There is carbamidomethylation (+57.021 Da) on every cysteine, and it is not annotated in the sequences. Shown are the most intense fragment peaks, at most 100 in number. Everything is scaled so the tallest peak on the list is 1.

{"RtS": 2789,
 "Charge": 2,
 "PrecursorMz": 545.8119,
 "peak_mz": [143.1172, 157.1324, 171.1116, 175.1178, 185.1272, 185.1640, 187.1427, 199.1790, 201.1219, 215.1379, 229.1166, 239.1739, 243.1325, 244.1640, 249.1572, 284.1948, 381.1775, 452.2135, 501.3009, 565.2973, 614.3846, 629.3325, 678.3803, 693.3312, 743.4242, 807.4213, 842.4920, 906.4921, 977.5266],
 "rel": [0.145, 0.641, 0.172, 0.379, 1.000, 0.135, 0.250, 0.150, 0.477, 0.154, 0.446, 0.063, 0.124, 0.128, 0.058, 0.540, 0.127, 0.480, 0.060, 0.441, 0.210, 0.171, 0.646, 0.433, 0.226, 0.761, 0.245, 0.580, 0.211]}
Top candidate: IAVELLAM[+15.9949]SK, probability 75% or LAVELLAM[+15.9949]SK, probability 25%
Peak assignments (top candidate):
* 185.13 = b2
* 807.42 = y7
* 678.38 = y6
* 157.13 = a2
* 906.49 = y8
* 284.19 = b3
* 452.21 = y4
* 201.12 = internal-VE-CO
* 229.12 = internal-VE
* 565.30 = y5
* 842.49 = y8-CH4SO
* 743.42 = y7-CH4SO
* 977.53 = y9
* 614.38 = y6-CH4SO
* 171.11 = internal-AV
* 215.14 = internal-EL-CO
* 143.12 = internal-AV-CO
* 381.18 = y3
* 243.13 = internal-EL
* 501.30 = y5-CH4SO

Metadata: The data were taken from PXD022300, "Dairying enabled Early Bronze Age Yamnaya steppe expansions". The sample: organism: Homo sapiens; material: dental calculus (ancient). The sample was digested using trypsin. MS used: Q Exactive HF.